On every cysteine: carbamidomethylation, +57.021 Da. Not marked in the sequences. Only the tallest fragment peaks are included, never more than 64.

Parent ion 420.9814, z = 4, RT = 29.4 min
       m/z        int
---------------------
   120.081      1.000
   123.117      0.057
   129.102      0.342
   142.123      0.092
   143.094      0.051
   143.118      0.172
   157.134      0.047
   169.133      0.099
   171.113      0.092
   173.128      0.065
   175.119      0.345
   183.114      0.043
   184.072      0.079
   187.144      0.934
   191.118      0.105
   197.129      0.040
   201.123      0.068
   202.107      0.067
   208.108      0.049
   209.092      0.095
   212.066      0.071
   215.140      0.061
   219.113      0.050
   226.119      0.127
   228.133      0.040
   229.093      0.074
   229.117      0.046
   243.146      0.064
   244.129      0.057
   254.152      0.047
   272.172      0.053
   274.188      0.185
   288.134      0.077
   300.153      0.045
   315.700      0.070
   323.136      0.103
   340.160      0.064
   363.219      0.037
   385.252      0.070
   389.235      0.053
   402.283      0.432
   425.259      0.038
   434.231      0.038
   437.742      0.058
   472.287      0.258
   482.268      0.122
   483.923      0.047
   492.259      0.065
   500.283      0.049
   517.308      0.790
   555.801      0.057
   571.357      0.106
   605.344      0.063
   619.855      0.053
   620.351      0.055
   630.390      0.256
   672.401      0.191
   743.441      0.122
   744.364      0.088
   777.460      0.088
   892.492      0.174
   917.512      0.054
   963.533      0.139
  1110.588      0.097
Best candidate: TLNNKFAS[+27.9949]FIDKVR (probable, 90%)
Modified residues: formylation on S8 | Molecular formula: C76H121N21O22 | Theoretical neutral mass: 1679.8995 Da | Precursor error: -1.8 ppm | Explained intensity: 64% | Bond coverage: 11 of 13 | Order not fixed by the main ion series: T1-L2
Peaks accounted for: 120.081 is imm(F), 175.119 is y1, 187.144 is a2, 191.118 is int FA-28, 197.129 is b2-18, 201.123 is int ID-28, 215.140 is b2, 219.113 is int FA, 228.133 is int LN, 229.093 is int NN, 229.117 is int ID, 243.146 is int NK, 244.129 is int DK, 274.188 is y2, 315.700 is y5(2+), 385.252 is y3-17, 389.235 is y6(2+), 402.283 is y3, 437.742 is y7-18(2+), 482.268 is y8(2+), 500.283 is y4-17, 517.308 is y4, 555.801 is y9(2+), 619.855 is y10(2+), 630.390 is y5, 777.460 is y6, 892.492 is y7, 963.533 is y8, 1110.588 is y9

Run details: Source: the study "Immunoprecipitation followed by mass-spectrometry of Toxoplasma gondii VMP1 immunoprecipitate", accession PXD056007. The sample comes from Toxoplasma gondii RH. Sample details: strain: RH TIR1; material: tachyzoites grown in human foreskin fibroblasts; genotype: parental (RHTIR1); treatment: no auxin (IAA); time: 48 h post-infection; extract: anti-HA immunoprecipitate. Cleaved with trypsin. The measurements used Q Exactive HF as the mass spectrometer and HCD for fragmentation.